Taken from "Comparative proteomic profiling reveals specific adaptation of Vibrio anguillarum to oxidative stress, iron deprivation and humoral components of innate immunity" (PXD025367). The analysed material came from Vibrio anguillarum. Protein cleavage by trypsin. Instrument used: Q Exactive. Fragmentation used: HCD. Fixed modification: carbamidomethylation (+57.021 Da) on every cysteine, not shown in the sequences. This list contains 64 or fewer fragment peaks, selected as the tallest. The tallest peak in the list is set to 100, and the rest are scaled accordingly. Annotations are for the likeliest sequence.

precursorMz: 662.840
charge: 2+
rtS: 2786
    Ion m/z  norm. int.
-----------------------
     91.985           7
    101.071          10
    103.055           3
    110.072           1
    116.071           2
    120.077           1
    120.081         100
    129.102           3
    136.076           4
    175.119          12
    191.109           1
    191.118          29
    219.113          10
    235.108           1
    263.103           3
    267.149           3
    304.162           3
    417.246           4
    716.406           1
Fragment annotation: 175.119 is y1 | 304.162 is y2 | 417.246 is y3 | 716.406 is y5 | 219.113 is b2 | 191.118 is a2 | 235.108 is internal-FD-CO | 263.103 is internal-FD | 101.071 is imm Q | 120.081 is imm F
Call: AFFDQWIIER, confident
Mods: none
Chemical formula: C64H89N15O16
Theoretical neutral mass: 1323.6612 Da
Explained intensity: 88%
Backbone bonds with an ion: 5 of 9
Observed mass: 1323.665 Da